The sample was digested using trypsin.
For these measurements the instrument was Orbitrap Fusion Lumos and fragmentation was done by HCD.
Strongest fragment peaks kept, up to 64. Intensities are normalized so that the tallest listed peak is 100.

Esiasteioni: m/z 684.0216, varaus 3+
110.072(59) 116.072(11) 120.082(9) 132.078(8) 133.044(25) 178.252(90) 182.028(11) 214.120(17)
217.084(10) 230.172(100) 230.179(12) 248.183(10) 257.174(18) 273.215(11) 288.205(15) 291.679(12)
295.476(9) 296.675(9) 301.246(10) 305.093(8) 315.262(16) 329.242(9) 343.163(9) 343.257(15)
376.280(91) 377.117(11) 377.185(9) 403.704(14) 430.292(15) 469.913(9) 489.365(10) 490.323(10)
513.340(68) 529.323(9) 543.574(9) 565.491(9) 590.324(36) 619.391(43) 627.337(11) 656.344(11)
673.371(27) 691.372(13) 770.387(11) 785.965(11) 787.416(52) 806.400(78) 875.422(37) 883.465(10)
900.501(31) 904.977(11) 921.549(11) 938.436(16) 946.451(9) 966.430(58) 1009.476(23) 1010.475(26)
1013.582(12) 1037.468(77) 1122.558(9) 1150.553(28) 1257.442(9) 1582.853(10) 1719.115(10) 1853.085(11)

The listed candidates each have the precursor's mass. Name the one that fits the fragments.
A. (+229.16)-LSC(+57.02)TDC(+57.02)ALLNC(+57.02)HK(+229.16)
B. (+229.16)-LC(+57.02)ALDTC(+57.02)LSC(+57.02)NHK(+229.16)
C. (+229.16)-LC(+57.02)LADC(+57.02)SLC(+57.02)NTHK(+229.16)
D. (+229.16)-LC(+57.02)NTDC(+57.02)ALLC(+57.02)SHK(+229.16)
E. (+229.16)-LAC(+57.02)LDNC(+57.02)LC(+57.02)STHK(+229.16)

(+229.16)-LSC(+57.02)TDC(+57.02)ALLNC(+57.02)HK(+229.16), candidate A. How many b and y ions does each candidate match? 15 for A, 5 for B, 4 for C, 4 for D and 4 for E.

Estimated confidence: firm
Annotated peaks:
| m/z | ion |
|---|---|
| 230.17 | cleaved tag |
| 376.28 | y1 |
| 806.40 | b5 |
| 1037.47 | b7 |
| 513.34 | y2 |
| 110.07 | imm. H |
| 966.43 | b6 |
| 787.42 | y4 |
| 590.32 | b3 |
| 900.50 | y5 |
| 1150.55 | b8 |
| 673.37 | y3 |
| 1010.48 | a7 M+1 |
| 133.04 | imm. C(cam) |
| 1009.48 | a7 |
| 257.17 | y2²⁺ |
| 315.26 | a1 |
| 938.44 | a6 |
| 430.29 | b2 |
| 343.26 | b1 |
| 691.37 | b4 |
| 1013.58 | y6 |
| 770.39 | y4-NH3 |
| 656.34 | y3-NH3 |
| 377.12 | int. C(+57.02)TD |
| 217.08 | int. TD |
| 1122.56 | a8 |